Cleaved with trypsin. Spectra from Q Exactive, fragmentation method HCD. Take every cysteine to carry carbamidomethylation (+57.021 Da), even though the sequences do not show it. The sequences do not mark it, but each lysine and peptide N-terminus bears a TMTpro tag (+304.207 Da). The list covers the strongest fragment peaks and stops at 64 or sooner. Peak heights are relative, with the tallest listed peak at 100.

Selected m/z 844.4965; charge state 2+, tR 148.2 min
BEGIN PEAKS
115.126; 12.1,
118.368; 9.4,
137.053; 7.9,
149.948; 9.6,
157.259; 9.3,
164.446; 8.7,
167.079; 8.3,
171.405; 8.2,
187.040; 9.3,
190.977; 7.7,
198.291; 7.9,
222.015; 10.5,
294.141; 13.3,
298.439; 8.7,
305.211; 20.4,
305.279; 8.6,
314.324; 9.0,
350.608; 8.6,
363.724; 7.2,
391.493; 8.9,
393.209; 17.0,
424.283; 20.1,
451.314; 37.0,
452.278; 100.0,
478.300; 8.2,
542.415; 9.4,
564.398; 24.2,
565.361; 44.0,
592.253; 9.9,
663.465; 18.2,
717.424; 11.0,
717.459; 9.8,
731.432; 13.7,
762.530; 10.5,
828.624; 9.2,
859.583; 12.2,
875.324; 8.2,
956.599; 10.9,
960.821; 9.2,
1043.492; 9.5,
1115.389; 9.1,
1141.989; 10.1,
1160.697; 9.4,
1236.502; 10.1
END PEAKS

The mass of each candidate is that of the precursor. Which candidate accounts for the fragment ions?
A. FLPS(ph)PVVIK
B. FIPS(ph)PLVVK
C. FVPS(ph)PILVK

Candidate A: FLPS(ph)PVVIK. Matching b and y ions: 7 for A, 5 for B and 3 for C.

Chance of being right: 0.99
Identified fragments:
451.314,y_1
564.398,y_2
663.465,y_3
762.530,y_4
859.583,y_5
452.278,b_1
565.361,b_2
731.432,b_4-H3PO4
424.283,a_1
305.211,intact tag